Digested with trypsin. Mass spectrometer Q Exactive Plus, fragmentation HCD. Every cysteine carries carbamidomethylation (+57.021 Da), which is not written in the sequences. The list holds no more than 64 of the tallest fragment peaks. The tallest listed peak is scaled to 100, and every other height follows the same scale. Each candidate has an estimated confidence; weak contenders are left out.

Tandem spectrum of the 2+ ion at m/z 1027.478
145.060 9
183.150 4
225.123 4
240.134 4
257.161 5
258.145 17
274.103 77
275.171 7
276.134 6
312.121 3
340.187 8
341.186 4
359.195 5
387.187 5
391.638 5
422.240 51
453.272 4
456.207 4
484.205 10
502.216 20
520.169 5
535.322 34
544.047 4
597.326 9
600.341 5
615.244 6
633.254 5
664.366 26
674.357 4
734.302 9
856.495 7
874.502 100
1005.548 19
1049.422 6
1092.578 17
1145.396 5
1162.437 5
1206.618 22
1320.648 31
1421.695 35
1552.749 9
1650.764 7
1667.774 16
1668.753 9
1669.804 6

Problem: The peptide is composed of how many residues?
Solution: Residues: 18.

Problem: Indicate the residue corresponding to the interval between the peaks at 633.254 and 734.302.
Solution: The gap is 101.048, which matches threonine (T), residue mass 101.048.

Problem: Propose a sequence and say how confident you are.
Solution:
1. SGEIDMTNNSMPIELFQK [0.99]

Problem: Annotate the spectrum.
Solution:
m/z 145.060: b2
m/z 257.161: y2-H2O
m/z 258.145: y2-NH3
m/z 274.103: b3
m/z 275.171: y2
m/z 276.134: int(FQ)
m/z 340.187: int(PIE)
m/z 359.195: a4
m/z 387.187: b4
m/z 422.240: y3
m/z 453.272: int(PIEL)
m/z 484.205: b5-H2O
m/z 502.216: b5
m/z 535.322: y4
m/z 600.341: int(PIELF)
m/z 615.244: b6-H2O
m/z 633.254: b6
m/z 664.366: y5
m/z 734.302: b7
m/z 856.495: y7-H2O
m/z 874.502: y7
m/z 1005.548: y8
m/z 1049.422: b10
m/z 1092.578: y9
m/z 1206.618: y10
m/z 1421.695: y12
m/z 1552.749: y13
m/z 1667.774: y14

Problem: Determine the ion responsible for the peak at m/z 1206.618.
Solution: The m/z 1206.618 peak is y10, meaning the last 10 residues (NSMPIELFQK), charge 1+.